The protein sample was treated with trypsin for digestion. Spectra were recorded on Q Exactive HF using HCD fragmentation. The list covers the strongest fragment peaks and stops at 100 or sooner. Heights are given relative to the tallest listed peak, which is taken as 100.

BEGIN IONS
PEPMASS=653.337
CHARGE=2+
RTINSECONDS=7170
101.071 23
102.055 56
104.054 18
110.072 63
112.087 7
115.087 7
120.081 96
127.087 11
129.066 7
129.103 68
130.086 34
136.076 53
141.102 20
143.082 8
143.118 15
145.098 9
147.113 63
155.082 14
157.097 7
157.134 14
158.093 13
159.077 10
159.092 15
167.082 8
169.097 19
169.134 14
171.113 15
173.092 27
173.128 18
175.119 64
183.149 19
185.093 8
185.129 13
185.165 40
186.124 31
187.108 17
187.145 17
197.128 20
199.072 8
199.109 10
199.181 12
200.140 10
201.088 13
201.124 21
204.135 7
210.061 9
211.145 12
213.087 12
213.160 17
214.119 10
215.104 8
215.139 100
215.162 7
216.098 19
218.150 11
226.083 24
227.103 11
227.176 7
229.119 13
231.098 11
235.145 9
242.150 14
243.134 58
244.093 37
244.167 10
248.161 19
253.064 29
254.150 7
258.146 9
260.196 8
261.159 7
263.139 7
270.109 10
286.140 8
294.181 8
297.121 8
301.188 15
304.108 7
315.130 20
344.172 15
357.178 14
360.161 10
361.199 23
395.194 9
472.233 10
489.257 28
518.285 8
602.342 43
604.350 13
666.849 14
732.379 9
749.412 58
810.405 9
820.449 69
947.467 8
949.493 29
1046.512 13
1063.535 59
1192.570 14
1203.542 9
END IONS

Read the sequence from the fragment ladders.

From precursor m/z 653.337 and charge 2+, the neutral mass comes to 1304.659 Da.

y fragments, read from the C-terminus, starting with one water and one proton (19.018):
y1 175.119: +156.101 = R
y2 361.199: +186.080 = W
y3 489.257: +128.058 = Q
y4 602.342: +113.085 = L/I
y5 749.412: +147.070 = F
y6 820.449: +71.037 = A
y7 949.493: +129.044 = E
y8 1063.535: +114.042 = N
y9 1192.570: +129.035 = E
MH+ - last y ion: 113.10 = L/I

b series from the N-terminal end, starting value H+ (1.007):
b2 243.134: +242.127 = a gap (could be E + L/I, or K + N, in either order)
b3 357.178: +114.044 = N

For the matched peptide, LENEAFLQWR, the calculated mass is 1304.651 Da. The mass differences alone cannot distinguish L from I.

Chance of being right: 0.99
Peak labels: 175.119 (y1), 361.199 (y2), 489.257 (y3), 602.342 (y4), 749.412 (y5), 820.449 (y6), 949.493 (y7), 1063.535 (y8), 1192.570 (y9), 243.134 (b2), 357.178 (b3), 158.093 (y1-NH3), 344.172 (y2-NH3), 472.233 (y3-NH3), 732.379 (y5-NH3), 1046.512 (y8-NH3), 215.139 (a2), 297.121 (int NEA-H2O), 315.130 (int NEA), 101.071 (immonium Q), 102.055 (immonium E), 112.087 (immonium R-NH3), 120.081 (immonium F), 159.092 (immonium W)